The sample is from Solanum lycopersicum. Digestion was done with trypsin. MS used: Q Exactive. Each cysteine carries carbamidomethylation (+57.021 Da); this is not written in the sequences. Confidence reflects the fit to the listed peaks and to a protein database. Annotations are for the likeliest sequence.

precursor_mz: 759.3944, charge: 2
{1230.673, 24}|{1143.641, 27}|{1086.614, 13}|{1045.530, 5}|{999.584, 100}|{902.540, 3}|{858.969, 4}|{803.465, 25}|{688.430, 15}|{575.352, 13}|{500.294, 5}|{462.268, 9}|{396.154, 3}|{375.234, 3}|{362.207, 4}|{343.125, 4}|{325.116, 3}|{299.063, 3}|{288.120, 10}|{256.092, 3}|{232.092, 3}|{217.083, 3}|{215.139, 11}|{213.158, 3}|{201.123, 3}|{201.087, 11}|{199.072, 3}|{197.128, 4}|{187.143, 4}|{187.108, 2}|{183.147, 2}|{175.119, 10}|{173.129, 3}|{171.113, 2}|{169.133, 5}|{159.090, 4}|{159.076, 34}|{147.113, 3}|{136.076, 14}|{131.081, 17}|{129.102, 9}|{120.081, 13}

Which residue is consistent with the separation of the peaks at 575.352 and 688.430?
The gap equals 113.078 and corresponds to leucine or isoleucine (L/I), which has a residue mass of 113.084.

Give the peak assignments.
m/z 131.081: a2
m/z 159.076: b2
m/z 169.133: int PV-CO
m/z 173.129: int IS-CO
m/z 175.119: y1
m/z 197.128: int PV
m/z 199.072: int ES-H2O
m/z 201.087: int AE
m/z 201.123: int IS
m/z 217.083: int ES
m/z 232.092: int SGS
m/z 288.120: b3
m/z 375.234: y3
m/z 462.268: y4
m/z 500.294: y9^2
m/z 575.352: y5
m/z 688.430: y6
m/z 803.465: y7
m/z 902.540: y8
m/z 999.584: y9
m/z 1086.614: y10
m/z 1143.641: y11
m/z 1230.673: y12

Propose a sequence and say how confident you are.
SAESGSPVDIISSLR
Match probability: 99%

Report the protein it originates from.
Zeaxanthin epoxidase, chloroplastic (A0A3Q7FC15), residues 427 to 441 (not unique: other genes encoding it, 1).

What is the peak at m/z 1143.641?
The identity of the m/z 1143.641 peak is y11: the last 11 residues (GSPVDIISSLR), charge 1+.

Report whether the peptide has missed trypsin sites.
No, none.